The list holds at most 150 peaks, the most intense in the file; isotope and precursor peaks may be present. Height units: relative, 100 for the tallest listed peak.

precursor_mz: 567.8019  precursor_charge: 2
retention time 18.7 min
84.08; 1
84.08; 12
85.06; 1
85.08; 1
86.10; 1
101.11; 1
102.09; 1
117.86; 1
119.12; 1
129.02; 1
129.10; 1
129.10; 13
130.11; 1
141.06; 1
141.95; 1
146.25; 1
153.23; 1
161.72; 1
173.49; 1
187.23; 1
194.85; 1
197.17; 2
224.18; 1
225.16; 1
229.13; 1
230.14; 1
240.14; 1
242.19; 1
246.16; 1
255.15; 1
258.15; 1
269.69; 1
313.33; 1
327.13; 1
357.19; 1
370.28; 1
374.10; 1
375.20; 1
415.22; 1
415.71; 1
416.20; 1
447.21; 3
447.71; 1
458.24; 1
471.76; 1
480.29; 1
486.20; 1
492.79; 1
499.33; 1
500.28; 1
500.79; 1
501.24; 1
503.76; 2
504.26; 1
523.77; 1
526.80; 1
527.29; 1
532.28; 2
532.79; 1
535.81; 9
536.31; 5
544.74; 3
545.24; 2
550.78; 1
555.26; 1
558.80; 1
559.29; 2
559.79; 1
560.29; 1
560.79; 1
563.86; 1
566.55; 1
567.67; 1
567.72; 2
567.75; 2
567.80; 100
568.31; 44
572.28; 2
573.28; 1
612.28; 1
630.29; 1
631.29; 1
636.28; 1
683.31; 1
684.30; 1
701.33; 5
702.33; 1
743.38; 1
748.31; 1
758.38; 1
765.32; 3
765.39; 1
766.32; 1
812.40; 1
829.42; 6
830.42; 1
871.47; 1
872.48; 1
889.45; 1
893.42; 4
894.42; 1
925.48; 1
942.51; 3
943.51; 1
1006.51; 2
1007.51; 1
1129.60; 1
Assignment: KLKENM[+15.9949]ERA (99%)
Modifications: oxidation on M6
Precursor error: +2.6 ppm
Backbone bonds with an ion: 6 of 8
Protein: Bifunctional 3'-5' exonuclease/ATP-dependent helicase WRN (WRN, Q14191)
Location: 382-390
Neutral mass: 1133.589 Da
Order taken from the database: N5-M6, R8-A9
Fragment annotation:
84.08  imm(K-NH3)
85.08  imm(K-NH3) 13C
86.10  imm(L/I)
101.11  a1
224.18  b2-H2O
225.16  b2-NH3
229.13  y2-NH3
242.19  b2
246.16  y2
357.19  y3-H2O
370.28  b3
375.20  y3
415.22  y7-CH4SO^2
415.71  y7-CH4SO^2 13C
447.21  y7^2
447.71  y7^2 13C
458.24  y4-CH4SO
471.76  y8-CH4SO^2
499.33  b4
503.76  y8^2
504.26  y8^2 13C
535.81  p-CH4SO^2
536.31  p-CH4SO^2 13C
558.80  p-H2O^2
559.29  p-NH3^2
559.79  p-NH3^2 13C
560.29  p-NH3^2 13C2
560.79  p-NH3^2 13C3
567.80  p^2
568.31  p^2 13C
572.28  y5-CH4SO
573.28  y5-CH4SO 13C
636.28  y5
701.33  y6-CH4SO
702.33  y6-CH4SO 13C
743.38  b6-NH3
765.32  y6
766.32  y6 13C
829.42  y7-CH4SO
830.42  y7-CH4SO 13C
889.45  b7
893.42  y7
894.42  y7 13C
942.51  y8-CH4SO
943.51  y8-CH4SO 13C
1006.51  y8
1007.51  y8 13C

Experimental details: The sample is from Homo sapiens. Experimental condition: run type: fraction series; strain: SK-N-MC expressing HLA-A*02:01; material: cells; health: Ewing sarcoma; treatment: interferon gamma; dose: 100 IU/mL; time: 24 h; extract: HLA class I peptides (bb7.2 immunoprecipitation); fraction: 9. These are peptides measured without any protease digest. Spectra from Orbitrap Fusion, fragmentation method HCD.